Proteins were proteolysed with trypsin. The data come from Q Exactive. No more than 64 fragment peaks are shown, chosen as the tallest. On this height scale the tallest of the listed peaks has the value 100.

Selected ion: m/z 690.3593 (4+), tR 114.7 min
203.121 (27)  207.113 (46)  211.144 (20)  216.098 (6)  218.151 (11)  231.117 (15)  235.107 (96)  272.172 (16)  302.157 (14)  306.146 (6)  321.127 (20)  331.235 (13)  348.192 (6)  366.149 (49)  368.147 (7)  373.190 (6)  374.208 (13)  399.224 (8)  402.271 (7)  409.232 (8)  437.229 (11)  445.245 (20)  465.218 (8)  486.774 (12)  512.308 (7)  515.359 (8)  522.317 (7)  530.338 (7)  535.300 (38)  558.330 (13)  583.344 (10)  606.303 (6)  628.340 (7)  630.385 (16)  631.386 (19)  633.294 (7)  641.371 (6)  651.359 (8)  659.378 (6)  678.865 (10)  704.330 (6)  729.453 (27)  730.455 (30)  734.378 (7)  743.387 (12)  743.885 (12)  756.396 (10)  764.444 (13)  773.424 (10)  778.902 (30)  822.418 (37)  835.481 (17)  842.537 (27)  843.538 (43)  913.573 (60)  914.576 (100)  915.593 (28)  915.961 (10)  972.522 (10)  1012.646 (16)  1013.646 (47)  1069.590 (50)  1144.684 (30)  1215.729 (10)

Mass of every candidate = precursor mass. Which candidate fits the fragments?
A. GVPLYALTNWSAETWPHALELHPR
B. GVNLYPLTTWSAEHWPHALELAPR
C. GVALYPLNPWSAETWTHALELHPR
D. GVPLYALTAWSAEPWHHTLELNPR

A; GVPLYALTNWSAETWPHALELHPR. b and y ion matches: 14 for A, 1 for B, 8 for C and 2 for D.

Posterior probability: 99%
Explained peaks: 1069.590 (y9); 535.300 (y9 2+); 822.418 (y14 2+); 778.902 (y13 2+); 445.245 (internal PLYA); 835.481 (y7); 272.172 (y2); 764.444 (y6); 374.208 (y6-NH3 2+); 558.330 (internal PLYAL); 486.774 (y8 2+); 743.885 (y12 2+ M+1); 743.387 (y12 2+); 678.865 (y11 2+); 409.232 (y3); 651.359 (y5); 628.340 (y10 2+); 522.317 (y4); 734.378 (y12-H2O 2+); 348.192 (internal LYA); 659.378 (internal PLYALT)
Likely also present: YAMVALVDLAIAK, charge 2, m/z 689.40; its peaks: 218.151 (y2); 235.107 (b2); 331.235 (y3); 366.149 (b3); 402.271 (y4); 465.218 (b4); 515.359 (y5); 630.385 (y6); 729.453 (y7); 842.537 (y8); 913.573 (y9); 1012.646 (y10)